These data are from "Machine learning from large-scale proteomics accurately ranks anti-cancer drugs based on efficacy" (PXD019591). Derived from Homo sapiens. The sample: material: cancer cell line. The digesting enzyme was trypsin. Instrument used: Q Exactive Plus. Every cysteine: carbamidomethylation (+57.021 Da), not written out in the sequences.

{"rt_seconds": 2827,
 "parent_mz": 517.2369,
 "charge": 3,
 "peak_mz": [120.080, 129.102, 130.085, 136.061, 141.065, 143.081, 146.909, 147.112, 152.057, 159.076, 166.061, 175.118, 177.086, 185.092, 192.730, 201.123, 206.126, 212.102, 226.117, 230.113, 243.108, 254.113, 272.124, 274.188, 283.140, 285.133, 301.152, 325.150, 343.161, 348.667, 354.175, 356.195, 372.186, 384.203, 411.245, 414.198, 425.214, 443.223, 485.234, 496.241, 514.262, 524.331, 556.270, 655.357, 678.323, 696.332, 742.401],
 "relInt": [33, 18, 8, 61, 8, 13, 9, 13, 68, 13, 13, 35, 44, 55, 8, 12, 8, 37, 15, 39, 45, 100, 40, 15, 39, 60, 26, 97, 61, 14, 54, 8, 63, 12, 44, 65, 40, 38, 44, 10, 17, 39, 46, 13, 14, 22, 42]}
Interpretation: FHVGS(ph)AESMLHVR
How sure: 85%
Modifications: phosphorylation on S5 | Molecular formula: C64H101N20O21PS | Precursor error: -1.3 ppm | Backbone bonds with an ion: 7 of 12 | Precursor neutral mass: 1548.689 Da | Stretches of unproven order: F1-H2, G4-E7, S8-M9
What each peak is: 175.118 (y1), 274.188 (y2), 411.245 (y3), 206.126 (y3^2), 524.331 (y4), 742.401 (y6), 285.133 (b2), 384.203 (b3), 120.080 (imm F)